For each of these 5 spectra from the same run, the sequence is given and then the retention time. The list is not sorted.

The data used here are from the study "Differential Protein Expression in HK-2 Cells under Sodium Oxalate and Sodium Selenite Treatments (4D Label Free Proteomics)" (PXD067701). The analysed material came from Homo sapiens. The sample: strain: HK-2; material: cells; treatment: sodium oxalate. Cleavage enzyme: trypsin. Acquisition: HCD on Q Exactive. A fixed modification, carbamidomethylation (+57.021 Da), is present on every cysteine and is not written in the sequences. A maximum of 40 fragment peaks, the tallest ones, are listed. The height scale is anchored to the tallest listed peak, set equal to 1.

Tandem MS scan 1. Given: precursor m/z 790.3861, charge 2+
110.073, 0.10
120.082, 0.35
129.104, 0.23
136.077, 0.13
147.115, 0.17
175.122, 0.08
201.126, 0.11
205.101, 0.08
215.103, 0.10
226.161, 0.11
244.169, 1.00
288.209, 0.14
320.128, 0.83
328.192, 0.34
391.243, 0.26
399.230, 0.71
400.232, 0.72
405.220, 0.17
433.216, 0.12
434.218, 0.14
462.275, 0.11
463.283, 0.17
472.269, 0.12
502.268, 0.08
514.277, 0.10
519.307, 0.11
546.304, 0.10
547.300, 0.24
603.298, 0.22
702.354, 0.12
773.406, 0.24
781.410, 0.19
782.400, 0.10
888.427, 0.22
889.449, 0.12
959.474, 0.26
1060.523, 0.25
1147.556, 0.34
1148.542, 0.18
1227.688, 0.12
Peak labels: 120.082 [immonium F] | 129.104 [y1-H2O] | 147.115 [y1] | 201.126 [internal-LS] | 205.101 [b2] | 244.169 [y2] | 320.128 [b3] | 405.220 [a4] | 433.216 [b4] | 603.298 [y5] | 773.406 [y7] | 888.427 [y8] | 959.474 [y9] | 1060.523 [y10] | 1147.556 [y11]
Plausible peptides:
* FGDLSTADAVMNNPK (prob. 99%)
Retention time: 41.2 min

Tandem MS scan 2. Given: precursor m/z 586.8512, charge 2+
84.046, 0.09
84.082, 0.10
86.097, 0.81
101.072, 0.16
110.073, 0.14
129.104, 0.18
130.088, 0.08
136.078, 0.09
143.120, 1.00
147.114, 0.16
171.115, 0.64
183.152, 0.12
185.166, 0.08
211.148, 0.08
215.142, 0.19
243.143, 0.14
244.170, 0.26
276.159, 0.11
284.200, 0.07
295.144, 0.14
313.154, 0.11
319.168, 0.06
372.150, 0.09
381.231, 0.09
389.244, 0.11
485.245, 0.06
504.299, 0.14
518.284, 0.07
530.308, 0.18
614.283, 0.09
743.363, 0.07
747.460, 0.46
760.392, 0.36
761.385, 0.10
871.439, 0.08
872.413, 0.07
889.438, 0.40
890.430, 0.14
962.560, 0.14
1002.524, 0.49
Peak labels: 84.046 [immonium Q-NH3] | 84.082 [immonium K-NH3] | 86.097 [immonium L/I] | 101.072 [immonium Q] | 110.073 [immonium H] | 129.104 [y1-H2O] | 130.088 [y1-NH3] | 147.114 [y1] | 183.152 [a2] | 211.148 [b2] | 244.170 [y2] | 295.144 [internal-PSQ-H2O] | 313.154 [internal-PSQ] | 381.231 [y3] | 504.299 [internal-PGLVH] | 530.308 [y10^2] | 747.460 [y7] | 962.560 [y9]
Plausible peptides:
* LPSQPGLVHPK (prob. 99%)
Retention time: 19.4 min

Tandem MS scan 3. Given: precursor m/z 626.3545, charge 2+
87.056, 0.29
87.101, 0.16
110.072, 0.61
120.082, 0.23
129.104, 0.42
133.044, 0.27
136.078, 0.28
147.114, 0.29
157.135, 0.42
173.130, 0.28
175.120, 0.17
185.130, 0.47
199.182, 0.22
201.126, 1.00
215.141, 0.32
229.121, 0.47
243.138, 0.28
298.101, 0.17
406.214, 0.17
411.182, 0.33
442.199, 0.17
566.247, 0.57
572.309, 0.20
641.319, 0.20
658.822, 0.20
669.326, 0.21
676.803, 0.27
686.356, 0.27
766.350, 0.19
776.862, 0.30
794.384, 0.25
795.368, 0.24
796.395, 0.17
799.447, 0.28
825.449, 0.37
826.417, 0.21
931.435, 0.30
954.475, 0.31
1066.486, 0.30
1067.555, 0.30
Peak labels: 129.104 [y1-H2O] | 136.078 [immonium Y] | 147.114 [y1] | 157.135 [a2] | 185.130 [b2] | 641.319 [y5] | 825.449 [y7] | 954.475 [y8] | 1067.555 [y9]
Plausible peptides:
* ALIEAITEYTK (prob. 99%)
Retention time: 67.9 min

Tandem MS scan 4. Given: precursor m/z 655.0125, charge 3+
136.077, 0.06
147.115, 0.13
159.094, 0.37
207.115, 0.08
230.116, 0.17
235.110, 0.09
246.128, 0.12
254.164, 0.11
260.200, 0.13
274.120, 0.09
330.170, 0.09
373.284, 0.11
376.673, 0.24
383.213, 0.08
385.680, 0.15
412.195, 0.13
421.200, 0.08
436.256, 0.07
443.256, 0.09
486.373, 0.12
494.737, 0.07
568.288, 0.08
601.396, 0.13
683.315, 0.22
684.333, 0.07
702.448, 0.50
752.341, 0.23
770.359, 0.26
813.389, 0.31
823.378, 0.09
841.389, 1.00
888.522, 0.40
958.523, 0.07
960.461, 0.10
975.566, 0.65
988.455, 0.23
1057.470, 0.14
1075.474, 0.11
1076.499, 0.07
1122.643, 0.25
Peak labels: 147.115 [y1] | 159.094 [immonium W] | 207.115 [internal-FS-CO] | 235.110 [internal-FS] | 246.128 [internal-SW-CO] | 254.164 [b2] | 260.200 [y2] | 274.120 [internal-SW] | 330.170 [internal-TDL] | 373.284 [y3] | 376.673 [b7-H2O^2] | 383.213 [b3] | 385.680 [b7^2] | 412.195 [b8-H2O^2] | 421.200 [b8^2] | 436.256 [y7-NH3^2] | 443.256 [internal-TDLL] | 486.373 [y4] | 494.737 [b9^2] | 568.288 [b5] | 601.396 [y5] | 683.315 [b6] | 702.448 [y6] | 752.341 [b7-H2O] | 770.359 [b7] | 813.389 [a8] | 823.378 [b8-H2O] | 841.389 [b8] | 888.522 [y7] | 958.523 [y8-NH3] | 960.461 [a9] | 975.566 [y8] | 988.455 [b9] | 1057.470 [b10-H2O] | 1075.474 [b10] | 1122.643 [y9]
Plausible peptides:
* RPEGQDSAFSWTDLLLK (prob. 99%)
Retention time: 115.5 min

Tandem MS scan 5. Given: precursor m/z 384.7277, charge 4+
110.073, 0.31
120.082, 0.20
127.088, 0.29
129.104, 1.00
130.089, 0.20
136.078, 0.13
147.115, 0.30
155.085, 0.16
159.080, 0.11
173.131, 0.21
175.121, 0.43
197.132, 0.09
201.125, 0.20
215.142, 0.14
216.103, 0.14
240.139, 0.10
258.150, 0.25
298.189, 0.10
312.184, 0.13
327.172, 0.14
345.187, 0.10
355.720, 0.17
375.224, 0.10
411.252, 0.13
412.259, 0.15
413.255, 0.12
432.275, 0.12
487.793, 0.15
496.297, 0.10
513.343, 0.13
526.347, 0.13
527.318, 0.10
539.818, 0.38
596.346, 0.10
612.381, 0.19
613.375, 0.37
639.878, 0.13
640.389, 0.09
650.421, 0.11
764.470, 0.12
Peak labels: 110.073 [immonium H] | 159.080 [b2] | 175.121 [y1] | 240.139 [b3-H2O] | 258.150 [b3] | 327.172 [b4-H2O] | 345.187 [b4] | 432.275 [y7^2] | 487.793 [y8-NH3^2] | 496.297 [y8^2] | 513.343 [y4] | 539.818 [y9^2] | 596.346 [y10^2] | 639.878 [y11^2] | 650.421 [y5] | 764.470 [y6]
Plausible peptides:
* TGVSISQVNHKPLR (prob. 99%)
Retention time: 18.2 min